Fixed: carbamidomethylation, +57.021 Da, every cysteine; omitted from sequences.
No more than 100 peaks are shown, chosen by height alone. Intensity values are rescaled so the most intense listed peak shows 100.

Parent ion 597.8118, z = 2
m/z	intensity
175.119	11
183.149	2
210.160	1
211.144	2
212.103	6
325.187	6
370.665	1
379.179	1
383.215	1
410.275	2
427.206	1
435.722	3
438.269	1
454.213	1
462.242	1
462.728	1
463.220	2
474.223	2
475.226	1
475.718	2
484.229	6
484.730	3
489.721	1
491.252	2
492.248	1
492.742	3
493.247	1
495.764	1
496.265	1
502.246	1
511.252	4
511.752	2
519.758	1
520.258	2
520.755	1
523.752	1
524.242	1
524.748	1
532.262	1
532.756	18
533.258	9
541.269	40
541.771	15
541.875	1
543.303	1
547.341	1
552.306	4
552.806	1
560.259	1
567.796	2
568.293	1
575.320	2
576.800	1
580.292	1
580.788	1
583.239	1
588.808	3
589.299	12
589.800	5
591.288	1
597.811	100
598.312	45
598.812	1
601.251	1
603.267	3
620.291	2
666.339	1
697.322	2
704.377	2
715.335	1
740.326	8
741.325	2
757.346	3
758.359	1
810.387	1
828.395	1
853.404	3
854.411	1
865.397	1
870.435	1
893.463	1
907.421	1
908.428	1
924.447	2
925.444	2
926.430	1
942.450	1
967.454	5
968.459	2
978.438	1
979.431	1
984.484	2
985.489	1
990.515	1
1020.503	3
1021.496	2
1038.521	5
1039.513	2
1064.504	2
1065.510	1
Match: IPNIHECRR
Confidence in the match: confident
PTMs: only the fixed ones
Elemental formula: C49H83N19O14S
Error: +0.2 ppm
Explained intensity: 85%
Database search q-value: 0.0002
Observed mass: 1193.609 Da
Ions assigned: y1 175.119 | a2 183.149 | b2 211.144 | internal-PN 212.103 | b3 325.187 | y5-NH3 2+ 370.665 | y5 2+ 379.179 | a4 410.275 | y6-NH3 2+ 427.206 | y6 2+ 435.722 | b4 438.269 | internal-PNIH 462.242 | y3-NH3 474.223 | y3-NH3 isotope 475.226 | y7-NH3 2+ 484.229 | y7-NH3 2+ isotope 484.730 | y3 491.252 | y7 2+ 492.742 | y7 2+ isotope 493.247 | b8-NH3 2+ 502.246 | y8-H2O 2+ 532.262 | y8-NH3 2+ 532.756 | y8-NH3 2+ isotope 533.258 | y8 2+ 541.269 | y8 2+ isotope 541.771 | b5 575.320 | internal-HECR 583.239 | p-H2O 2+ 588.808 | p-NH3 2+ 589.299 | p-NH3 2+ isotope 589.800 | internal-PNIHE 591.288 | p 2+ 597.811 | p 2+ isotope 598.312 | p 2+ 2nd isotope 598.812 | y4-NH3 603.267 | y4 620.291 | b6 704.377 | y5-NH3 740.326 | y5-NH3 isotope 741.325 | y5 757.346 | y6-NH3 853.404 | y6-NH3 isotope 854.411 | y6 870.435 | y7-NH3 967.454 | y7-NH3 isotope 968.459 | y7 984.484 | y7 isotope 985.489 | b8 1020.503 | y8-NH3 1064.504 | y8-NH3 isotope 1065.510

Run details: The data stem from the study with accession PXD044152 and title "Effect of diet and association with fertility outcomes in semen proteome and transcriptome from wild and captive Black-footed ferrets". The sample under study is from Mustela nigripes. Sample conditions: material: semen (pooled by diet group); method: C18 nanoLC 60 min, Orbitrap Exploris 480, data-dependent acquisition. Cleavage enzyme: trypsin.